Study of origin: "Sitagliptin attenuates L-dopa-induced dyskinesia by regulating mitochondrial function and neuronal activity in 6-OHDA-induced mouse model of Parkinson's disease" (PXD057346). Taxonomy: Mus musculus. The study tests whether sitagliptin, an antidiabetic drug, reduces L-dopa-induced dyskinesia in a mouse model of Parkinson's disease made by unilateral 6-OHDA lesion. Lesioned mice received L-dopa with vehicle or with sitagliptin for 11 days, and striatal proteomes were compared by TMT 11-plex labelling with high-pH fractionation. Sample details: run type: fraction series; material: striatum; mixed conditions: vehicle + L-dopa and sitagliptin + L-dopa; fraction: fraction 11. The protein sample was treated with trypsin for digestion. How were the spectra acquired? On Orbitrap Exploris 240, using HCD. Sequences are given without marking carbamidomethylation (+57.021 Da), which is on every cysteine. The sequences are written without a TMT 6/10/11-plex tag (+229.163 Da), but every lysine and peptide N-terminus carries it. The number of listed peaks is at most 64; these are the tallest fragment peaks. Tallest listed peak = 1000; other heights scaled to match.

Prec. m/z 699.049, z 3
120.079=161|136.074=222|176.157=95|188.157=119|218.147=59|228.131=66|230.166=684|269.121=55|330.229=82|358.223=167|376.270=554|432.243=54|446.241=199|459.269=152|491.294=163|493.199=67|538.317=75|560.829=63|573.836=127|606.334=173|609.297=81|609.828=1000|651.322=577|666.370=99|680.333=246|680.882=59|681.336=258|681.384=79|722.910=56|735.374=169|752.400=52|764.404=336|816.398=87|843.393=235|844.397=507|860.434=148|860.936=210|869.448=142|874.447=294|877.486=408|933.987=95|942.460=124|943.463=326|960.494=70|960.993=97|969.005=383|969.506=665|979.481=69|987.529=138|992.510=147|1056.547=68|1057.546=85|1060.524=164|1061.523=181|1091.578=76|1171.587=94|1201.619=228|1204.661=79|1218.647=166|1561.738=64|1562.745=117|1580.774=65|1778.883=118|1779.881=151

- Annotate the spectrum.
  y1 +K	376.27
y2 +D	491.29
y3 +C	651.32
y4 +I	764.40
y5 +I	877.49
y6 +D	992.51
y7 +V	1091.58
y8 +L	1204.66
y9^2 +R	680.88
b1 +Q	358.22
b2 +T	459.27
b3 +F	606.33
b4 +E	735.37
b5^2 +R	446.24
b8 +LVD	1218.65
b8^2	609.83
b9^2 +I	666.37
b10^2 +I	722.91
b12^2 +CD	860.43
b5-NH3	874.45
b6-NH3	987.53
b8-NH3	1201.62
a1	330.23
imm(F)	120.08
intact tag	230.17
y9^2 13C	681.38
b12^2 13C	860.94

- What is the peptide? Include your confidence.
  QTFERLVDIICDK
Match confidence: secure, 99%
Other candidates: none

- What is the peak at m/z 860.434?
  Ion b12^2 is the peak at m/z 860.434: the first 12 residues (QTFERLVDIICD), charge 2+.

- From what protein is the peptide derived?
  Ras-related protein Rab-3C (Rab3c, P62823), residues 182 to 194.

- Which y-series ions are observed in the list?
  y1, y2, y3, y4, y5, y6, y7, y8 and y9.